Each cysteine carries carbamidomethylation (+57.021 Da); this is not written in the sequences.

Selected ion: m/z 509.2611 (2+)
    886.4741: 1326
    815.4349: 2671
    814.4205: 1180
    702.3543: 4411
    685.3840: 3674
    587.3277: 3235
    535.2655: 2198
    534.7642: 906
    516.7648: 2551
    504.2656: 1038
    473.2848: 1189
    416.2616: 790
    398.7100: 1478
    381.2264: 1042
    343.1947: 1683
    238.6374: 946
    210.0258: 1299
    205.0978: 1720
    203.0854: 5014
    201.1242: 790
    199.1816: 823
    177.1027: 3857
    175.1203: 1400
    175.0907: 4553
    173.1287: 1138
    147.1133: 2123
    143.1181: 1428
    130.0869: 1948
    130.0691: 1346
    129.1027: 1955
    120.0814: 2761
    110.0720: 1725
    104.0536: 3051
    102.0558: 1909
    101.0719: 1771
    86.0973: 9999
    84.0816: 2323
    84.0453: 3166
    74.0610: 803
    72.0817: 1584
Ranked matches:
1. MALDNGGLAR [very strong, 99%]
Modifications: none
Elemental formula: C41H72N14O14S
Calculated mass: 1016.5073 Da
Error: +0.3 ppm
Intensity explained: 42%
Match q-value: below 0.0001
Protein: Inter alpha-trypsin inhibitor, heavy chain 4 (Itih4, A6X935)
Location: 429-438
Protein's organism: Mus musculus
Neutral mass: 1016.508 Da
Order not shown by the fragments: G7-A9
Assigned peaks: 86.10 imm(L/I), 104.05 imm(M), 175.09 a(2), 175.12 y(1), 203.09 b(2), 416.26 y(4), 473.28 y(5), 587.33 y(6), 702.35 y(7), 815.43 y(8), 886.47 y(9)

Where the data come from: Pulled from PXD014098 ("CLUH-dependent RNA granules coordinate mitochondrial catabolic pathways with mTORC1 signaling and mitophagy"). The analysed material came from Mus musculus. Sample details: material: primary hepatocytes; genotype: liver-specific Cluh knockout. The protein sample was treated with trypsin for digestion. The instrument was Q Exactive, and the fragmentation method was HCD.